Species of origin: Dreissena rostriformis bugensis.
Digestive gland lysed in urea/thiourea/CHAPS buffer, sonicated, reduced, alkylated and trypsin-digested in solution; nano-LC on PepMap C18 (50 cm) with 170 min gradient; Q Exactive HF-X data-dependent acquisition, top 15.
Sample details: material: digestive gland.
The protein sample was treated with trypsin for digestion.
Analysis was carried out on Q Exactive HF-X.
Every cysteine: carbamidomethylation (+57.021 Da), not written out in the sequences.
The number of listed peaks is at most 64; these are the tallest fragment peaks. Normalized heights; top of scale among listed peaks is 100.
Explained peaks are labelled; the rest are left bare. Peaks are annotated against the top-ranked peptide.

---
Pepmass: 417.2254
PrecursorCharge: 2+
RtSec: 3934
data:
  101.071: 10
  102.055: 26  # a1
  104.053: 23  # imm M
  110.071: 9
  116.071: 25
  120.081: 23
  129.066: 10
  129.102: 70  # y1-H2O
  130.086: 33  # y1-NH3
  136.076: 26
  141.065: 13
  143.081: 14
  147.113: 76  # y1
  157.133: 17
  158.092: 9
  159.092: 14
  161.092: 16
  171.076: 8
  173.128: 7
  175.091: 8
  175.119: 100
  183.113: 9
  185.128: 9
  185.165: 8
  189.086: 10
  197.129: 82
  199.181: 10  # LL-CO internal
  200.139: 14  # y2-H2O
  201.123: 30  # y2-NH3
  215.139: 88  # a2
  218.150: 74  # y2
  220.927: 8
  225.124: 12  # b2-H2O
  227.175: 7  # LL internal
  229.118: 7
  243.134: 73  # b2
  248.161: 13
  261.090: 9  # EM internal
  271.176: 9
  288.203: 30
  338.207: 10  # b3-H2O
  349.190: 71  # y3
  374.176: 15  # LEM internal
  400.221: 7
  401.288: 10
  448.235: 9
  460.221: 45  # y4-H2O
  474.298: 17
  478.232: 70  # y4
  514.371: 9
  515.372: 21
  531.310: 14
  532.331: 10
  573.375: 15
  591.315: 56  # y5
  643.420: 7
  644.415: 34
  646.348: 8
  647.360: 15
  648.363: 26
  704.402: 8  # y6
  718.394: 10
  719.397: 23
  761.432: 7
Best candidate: ELLEMAK
Confidence: 0.99
Runners-up: none
Modifications: none; Error: -0.2 ppm; Matched intensity: 53%; Bonds covered: 6 of 6; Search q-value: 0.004; Precursor neutral mass: 832.436 Da